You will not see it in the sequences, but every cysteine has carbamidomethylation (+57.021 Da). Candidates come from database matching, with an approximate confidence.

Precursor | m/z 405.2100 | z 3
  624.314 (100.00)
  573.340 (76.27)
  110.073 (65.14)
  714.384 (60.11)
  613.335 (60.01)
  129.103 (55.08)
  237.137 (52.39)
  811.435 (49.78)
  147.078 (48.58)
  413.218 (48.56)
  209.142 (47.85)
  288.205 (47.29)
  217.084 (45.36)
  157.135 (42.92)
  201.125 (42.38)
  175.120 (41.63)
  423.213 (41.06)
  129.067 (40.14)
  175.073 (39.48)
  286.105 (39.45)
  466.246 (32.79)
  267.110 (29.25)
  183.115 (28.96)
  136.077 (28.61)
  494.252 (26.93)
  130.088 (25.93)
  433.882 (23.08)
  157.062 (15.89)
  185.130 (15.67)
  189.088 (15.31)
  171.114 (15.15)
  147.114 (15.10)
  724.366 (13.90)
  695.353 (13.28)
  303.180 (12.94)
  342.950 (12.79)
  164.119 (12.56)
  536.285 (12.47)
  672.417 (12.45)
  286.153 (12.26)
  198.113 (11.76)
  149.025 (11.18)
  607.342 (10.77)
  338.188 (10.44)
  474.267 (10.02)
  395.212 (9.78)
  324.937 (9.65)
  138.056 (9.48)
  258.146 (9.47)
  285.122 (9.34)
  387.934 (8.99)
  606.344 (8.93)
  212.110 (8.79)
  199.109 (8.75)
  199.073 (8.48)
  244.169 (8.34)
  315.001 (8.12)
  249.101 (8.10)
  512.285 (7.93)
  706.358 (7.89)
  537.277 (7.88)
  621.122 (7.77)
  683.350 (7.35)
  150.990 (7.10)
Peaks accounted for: 110.073 is imm. H, 714.384 is y6, 613.335 is y5, 129.103 is y1-H2O, 811.435 is y7, 147.078 is a2, 413.218 is y3, 175.073 is b2, 286.105 is b3-H2O, 130.088 is y1-NH3, 157.062 is b2-H2O, 147.114 is y1, 536.285 is internal-PTTVH, 258.146 is y2-H2O, 512.285 is y4
Best candidate: SSEVPTTVHEK (99%)
Modifications: none
Formula: C51H84N14O20
Monoisotopic mass: 1212.5986 Da
Protein match: Uncharacterized protein KIAA0232 (KIAA0232, Q92628)
Residues: 236-246
Protein's organism: Homo sapiens
Measured neutral mass: 1212.608 Da
Order not shown by the fragments: E3-V4, H9-E10

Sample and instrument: Organism(s): Homo sapiens. The proteins underwent trypsin digestion. The fragmentation method was HCD.